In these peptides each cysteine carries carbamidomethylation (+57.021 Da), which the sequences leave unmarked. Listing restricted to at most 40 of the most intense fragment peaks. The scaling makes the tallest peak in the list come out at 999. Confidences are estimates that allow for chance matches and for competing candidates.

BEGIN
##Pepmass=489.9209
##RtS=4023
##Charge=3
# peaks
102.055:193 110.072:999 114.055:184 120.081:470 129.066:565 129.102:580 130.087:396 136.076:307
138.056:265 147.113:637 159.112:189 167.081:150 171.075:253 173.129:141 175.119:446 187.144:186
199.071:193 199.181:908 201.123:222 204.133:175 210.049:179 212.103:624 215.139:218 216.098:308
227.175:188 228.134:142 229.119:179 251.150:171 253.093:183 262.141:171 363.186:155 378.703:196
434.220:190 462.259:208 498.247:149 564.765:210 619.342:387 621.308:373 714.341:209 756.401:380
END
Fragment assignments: 110.072 is immonium H | 147.113 is y1 | 129.102 is y1-H2O | 130.087 is y1-NH3 | 216.098 is b2 | 714.341 is y6 | 462.259 is y4 | 199.071 is b2-NH3 | 262.141 is y2 | 363.186 is y3
Leading candidate: TNPNLTLHDVTDK
Certainty: confident, 99%
Not ruled out: none in contention
Modified residues: none
Chemical formula: C62H102N18O23
Calculated monoisotopic mass: 1466.7365 Da
Matched intensity: 31%
Backbone bonds with an ion: 6 of 12
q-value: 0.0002
Order not fixed by the main ion series: T1-N2, P3-L7, H8-D9

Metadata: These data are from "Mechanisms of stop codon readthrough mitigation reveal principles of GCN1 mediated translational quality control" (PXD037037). The study's record names Caenorhabditis elegans and Homo sapiens. The protease used was trypsin. The spectra come from Q Exactive HF, and fragmentation was by HCD.